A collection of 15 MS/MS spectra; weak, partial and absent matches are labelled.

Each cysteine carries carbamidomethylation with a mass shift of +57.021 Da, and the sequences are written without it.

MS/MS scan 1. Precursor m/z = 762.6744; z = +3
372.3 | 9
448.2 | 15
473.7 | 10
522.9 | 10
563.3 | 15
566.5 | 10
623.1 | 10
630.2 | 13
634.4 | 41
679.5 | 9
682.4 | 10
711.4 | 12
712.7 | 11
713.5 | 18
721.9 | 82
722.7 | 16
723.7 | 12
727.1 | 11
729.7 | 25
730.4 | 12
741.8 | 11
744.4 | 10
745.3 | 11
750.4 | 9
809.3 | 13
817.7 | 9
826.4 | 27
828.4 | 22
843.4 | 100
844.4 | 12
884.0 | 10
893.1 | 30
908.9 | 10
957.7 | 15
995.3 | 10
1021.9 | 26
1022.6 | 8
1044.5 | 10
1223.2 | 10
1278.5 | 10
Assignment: unassigned

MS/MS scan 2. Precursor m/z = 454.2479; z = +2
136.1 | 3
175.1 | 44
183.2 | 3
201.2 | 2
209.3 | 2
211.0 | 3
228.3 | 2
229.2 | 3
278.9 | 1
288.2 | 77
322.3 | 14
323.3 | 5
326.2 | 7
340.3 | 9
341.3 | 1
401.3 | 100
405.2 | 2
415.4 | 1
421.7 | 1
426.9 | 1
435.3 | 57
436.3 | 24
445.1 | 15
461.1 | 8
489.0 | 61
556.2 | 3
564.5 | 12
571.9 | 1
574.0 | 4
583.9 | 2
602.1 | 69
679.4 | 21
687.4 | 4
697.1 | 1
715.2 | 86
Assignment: EVDYLLR
Confidence: 45%
Could also be: EVDYLIR (confidence 45%)
Interpreted peaks for the leading candidate: {"136.1": "imm Y", "175.1": "y1", "201.2": "a2", "211.0": "b2-H2O", "229.2": "b2", "288.2": "y2", "326.2": "b3-H2O", "340.3": "y5++", "401.3": "y3", "445.1": "parent-H2O++", "564.5": "y4", "679.4": "y5"}

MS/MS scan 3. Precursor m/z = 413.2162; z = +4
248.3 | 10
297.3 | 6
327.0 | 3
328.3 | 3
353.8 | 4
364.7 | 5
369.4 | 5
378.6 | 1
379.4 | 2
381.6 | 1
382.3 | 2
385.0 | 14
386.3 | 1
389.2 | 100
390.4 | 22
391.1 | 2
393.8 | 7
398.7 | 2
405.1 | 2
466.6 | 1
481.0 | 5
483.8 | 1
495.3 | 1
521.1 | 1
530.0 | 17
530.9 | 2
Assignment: not identified

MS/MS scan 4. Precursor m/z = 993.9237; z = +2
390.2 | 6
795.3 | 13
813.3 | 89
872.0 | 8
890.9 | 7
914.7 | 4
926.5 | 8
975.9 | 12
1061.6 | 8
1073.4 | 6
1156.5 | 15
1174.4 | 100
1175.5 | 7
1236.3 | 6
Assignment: FFTPEEYFIPSSTS(ph)PGT
Confidence: 60%
Could also be: FFTPEEYFIPS(ph)STSPGT (confidence 10%); FFTPEEYFIPSS(ph)TSPGT (confidence 10%); FFTPEEYFIPSST(ph)SPGT (confidence 5%)
Interpreted peaks for the leading candidate: {"795.3": "y8-H2O", "813.3": "y8", "914.7": "b7", "926.5": "y9", "1061.6": "b8", "1073.4": "y10", "1156.5": "b9-H2O", "1174.4": "b9", "1175.5": "b9 isotope", "1236.3": "y11"}

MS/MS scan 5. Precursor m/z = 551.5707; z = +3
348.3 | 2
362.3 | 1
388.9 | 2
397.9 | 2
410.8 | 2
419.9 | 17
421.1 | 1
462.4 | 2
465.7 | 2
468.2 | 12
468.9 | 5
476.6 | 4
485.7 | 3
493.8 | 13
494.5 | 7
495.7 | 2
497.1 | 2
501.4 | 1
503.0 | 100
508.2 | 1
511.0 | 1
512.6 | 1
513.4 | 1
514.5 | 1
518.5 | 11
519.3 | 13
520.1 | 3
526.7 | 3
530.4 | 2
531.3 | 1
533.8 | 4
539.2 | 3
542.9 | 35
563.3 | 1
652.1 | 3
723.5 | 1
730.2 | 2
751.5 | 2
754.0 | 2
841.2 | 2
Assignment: HKDSLAAAES(ph)PDGM(ox)K
Confidence: 65%
Could also be: none close
Interpreted peaks: {"397.9": "b8++", "468.2": "b4", "503.0": "b14+++", "519.3": "parent-H3PO4+++", "730.2": "y6"}

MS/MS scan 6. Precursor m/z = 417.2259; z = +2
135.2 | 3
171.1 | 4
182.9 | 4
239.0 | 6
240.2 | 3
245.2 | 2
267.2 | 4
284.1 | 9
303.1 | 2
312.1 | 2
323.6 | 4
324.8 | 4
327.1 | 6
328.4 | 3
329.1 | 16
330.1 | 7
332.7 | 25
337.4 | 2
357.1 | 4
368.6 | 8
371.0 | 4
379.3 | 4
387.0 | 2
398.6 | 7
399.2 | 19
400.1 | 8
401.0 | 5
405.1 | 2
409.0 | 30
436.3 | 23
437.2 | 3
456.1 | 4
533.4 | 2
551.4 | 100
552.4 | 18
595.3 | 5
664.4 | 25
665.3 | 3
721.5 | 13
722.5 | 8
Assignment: unassigned

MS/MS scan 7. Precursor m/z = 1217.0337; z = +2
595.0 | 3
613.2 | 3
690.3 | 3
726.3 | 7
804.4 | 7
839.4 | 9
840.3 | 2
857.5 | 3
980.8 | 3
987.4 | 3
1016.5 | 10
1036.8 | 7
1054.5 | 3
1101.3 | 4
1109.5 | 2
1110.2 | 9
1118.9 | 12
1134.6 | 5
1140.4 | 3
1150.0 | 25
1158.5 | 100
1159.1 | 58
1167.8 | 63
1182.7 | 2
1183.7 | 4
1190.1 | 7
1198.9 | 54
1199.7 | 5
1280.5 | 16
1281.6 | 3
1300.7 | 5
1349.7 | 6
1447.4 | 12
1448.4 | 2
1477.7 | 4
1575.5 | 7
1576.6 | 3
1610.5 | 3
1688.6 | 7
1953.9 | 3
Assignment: unassigned

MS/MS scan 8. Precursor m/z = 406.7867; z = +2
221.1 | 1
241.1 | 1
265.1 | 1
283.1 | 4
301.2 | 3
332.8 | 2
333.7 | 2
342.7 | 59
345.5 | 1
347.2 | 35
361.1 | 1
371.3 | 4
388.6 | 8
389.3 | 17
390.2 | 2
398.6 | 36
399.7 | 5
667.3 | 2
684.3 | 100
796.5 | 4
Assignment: unknown

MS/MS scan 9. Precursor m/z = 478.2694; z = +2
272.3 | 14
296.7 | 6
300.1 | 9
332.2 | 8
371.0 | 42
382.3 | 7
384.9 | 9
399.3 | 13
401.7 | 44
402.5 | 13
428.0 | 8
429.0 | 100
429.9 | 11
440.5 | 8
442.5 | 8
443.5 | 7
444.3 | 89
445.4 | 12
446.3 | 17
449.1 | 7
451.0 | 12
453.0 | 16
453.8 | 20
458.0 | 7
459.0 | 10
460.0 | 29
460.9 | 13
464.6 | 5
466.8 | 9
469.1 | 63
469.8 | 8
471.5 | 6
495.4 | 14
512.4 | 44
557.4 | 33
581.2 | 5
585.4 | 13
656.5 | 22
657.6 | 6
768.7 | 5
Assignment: GGGQVIPTAR
Confidence: 65%
Could also be: none close
Interpreted peaks: {"272.3": "a4", "300.1": "b4", "382.3": "b5-NH3", "399.3": "b5", "444.3": "y4", "445.4": "y4 isotope", "469.1": "parent-H2O++", "512.4": "b6", "557.4": "y5", "656.5": "y6", "657.6": "y6 isotope"}

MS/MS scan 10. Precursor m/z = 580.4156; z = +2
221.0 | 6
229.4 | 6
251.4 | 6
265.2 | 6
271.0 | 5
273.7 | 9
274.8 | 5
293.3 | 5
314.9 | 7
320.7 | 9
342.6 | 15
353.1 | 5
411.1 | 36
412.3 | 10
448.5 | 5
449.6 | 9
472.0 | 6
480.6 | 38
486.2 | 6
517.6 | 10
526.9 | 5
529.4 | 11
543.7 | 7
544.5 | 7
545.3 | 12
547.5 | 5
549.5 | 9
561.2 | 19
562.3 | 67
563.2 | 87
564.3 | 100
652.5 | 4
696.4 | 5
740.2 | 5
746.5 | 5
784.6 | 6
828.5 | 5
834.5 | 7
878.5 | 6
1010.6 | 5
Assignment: no reliable match

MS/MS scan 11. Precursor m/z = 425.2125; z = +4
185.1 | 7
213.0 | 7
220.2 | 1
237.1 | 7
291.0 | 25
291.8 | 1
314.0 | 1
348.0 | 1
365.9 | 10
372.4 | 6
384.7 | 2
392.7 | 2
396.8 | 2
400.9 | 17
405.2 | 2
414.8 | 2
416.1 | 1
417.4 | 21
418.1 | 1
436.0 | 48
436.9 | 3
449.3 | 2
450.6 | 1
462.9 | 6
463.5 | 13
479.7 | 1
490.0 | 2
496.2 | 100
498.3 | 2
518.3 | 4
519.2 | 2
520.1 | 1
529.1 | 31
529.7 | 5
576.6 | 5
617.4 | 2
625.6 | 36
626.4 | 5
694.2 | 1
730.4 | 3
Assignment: IVVHPDS(ph)PRGTHFR
Confidence: 95%
Could also be: none close
Mods: phosphorylation on S7
Precursor mass error: +0.6 ppm
Order not shown by the fragments: V3-H4, P5-S7, G10-R14
Interpreted peaks: {"185.1": "a2", "213.0": "b2", "291.0": "y7+++", "365.9": "b7-H3PO4++", "400.9": "parent-H3PO4++++", "417.4": "y10+++", "436.0": "y7++", "463.5": "b8++", "496.2": "y12+++", "529.1": "y13+++", "617.4": "y5", "625.6": "y10++", "730.4": "b7-H3PO4"}

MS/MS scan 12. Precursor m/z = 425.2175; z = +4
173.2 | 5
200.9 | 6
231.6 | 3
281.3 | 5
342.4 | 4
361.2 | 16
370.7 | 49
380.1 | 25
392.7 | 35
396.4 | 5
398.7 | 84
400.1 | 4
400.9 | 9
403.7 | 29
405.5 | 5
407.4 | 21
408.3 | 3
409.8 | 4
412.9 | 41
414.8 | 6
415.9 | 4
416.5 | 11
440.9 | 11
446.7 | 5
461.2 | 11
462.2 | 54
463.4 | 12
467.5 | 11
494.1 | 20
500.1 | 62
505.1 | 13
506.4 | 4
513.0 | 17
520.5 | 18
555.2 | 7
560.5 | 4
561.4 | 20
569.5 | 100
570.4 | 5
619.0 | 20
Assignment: TVHS(ph)PRHEIVTSVR
Confidence: 85%
Could also be: T(ph)VHSPRHEIVTSVR (confidence 5%)
Mods: phosphorylation on S4
Precursor mass error: -0.1 ppm
Order not shown by the fragments: T1-V2, H3-S4, P5-E8, S12-R14
Interpreted peaks for the leading candidate: {"173.2": "a2", "200.9": "b2", "231.6": "y4++", "281.3": "y5++", "361.2": "y3", "380.1": "b9+++ or b6++", "398.7": "y10+++", "400.9": "parent-H3PO4++++", "412.9": "b10+++", "462.2": "y4", "463.4": "y4 isotope", "500.1": "y12+++", "505.1": "b4", "513.0": "b8++", "520.5": "b9-H3PO4++", "561.4": "y5", "569.5": "b9++", "619.0": "b10++"}

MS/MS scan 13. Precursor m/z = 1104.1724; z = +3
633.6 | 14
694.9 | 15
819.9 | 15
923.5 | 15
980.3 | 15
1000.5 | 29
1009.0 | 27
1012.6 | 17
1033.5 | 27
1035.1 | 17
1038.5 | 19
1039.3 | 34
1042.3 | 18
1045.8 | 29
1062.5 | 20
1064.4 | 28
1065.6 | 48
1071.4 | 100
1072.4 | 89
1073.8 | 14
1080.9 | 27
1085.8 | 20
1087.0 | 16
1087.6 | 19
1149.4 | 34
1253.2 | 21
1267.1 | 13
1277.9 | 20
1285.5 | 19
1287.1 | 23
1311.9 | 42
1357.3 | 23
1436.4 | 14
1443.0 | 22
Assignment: no peptide assigned

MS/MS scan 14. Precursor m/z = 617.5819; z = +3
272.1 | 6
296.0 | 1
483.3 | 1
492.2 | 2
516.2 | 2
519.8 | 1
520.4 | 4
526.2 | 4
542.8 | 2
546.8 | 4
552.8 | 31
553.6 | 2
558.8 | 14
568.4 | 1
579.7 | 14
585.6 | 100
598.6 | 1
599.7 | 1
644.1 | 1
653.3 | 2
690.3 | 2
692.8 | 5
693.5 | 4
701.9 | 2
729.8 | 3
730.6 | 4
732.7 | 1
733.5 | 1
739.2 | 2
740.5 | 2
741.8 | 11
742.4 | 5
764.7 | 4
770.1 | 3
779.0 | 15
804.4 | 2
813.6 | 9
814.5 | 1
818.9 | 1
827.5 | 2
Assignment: unknown

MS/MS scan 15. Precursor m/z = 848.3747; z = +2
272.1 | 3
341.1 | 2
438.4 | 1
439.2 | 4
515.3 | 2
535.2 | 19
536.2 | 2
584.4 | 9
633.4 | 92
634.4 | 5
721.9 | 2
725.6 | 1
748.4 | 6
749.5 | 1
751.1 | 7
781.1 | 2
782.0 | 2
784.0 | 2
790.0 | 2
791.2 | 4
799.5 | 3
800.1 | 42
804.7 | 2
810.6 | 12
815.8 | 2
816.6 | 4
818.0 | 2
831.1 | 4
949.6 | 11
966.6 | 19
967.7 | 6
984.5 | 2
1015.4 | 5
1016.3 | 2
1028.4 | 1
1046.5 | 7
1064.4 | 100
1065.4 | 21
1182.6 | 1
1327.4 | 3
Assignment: none found

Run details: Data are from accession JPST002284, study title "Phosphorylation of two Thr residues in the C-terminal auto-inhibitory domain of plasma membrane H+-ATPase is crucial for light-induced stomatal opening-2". Species: Arabidopsis thaliana. Phosphoproteome analysis of Arabidopsis guard cell protoplasts from wild type and phot1-5 phot2-1 mutant, kept under red light with or without a blue light pulse. The aim is to find which H+-ATPase sites are phosphorylated in response to blue light in a phototropin-dependent way. The proteins were cleaved with trypsin. Spectrometer: LTQ Orbitrap. Fragment m/z values are accurate only to about 0.5.